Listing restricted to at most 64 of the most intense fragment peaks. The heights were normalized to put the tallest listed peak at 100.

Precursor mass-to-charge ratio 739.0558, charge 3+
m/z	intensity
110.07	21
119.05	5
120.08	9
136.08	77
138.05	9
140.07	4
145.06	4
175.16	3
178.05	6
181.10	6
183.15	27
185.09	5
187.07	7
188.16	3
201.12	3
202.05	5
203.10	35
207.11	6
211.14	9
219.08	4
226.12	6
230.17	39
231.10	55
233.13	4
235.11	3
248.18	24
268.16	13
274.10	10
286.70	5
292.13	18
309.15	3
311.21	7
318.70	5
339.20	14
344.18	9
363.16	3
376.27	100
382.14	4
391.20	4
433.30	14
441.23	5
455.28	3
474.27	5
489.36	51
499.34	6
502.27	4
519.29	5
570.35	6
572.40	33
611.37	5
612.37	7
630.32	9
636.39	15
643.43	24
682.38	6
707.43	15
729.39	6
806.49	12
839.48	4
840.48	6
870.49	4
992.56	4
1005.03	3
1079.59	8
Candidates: {"TELPIGAYQVSGEYAM[Oxidation]IK[TMT6plex]": "99%"}
Modifications: oxidation on M16 and a TMT 6/10/11-plex tag on K18
Molecular formula: C97[13C]4H160N21[15N]O31S
Error: +0.5 ppm
Backbone bonds with an ion: 9 of 17
Peak assignments: 136.08 is Y immonium; 145.06 is int(SG); 183.15 is int(LP-CO); 187.07 is int(GE); 203.10 is a2; 207.11 is int(AY-CO); 211.14 is int(LP); 219.08 is int(AM[Oxidation]); 230.17 is intact tag; 231.10 is b2; 235.11 is int(AY); 268.16 is int(PIG); 274.10 is int(SGE); 286.70 is y3-CH4SO²⁺; 292.13 is int(YQ); 318.70 is y3²⁺; 339.20 is int(PIGA); 344.18 is b3; 363.16 is int(AYQ); 376.27 is y1; 382.14 is int(YAM[Oxidation]); 391.20 is int(YQV); 441.23 is b4; 489.36 is y2; 502.27 is int(PIGAY); 572.40 is y3-CH4SO; 630.32 is int(PIGAYQ); 636.39 is y3; 643.43 is y4-CH4SO; 682.38 is b7; 707.43 is y4; 806.49 is y5-CH4SO; 870.49 is y5; 992.56 is y7-CH4SO; 1079.59 is y8-CH4SO

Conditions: Proteolytic enzyme: trypsin.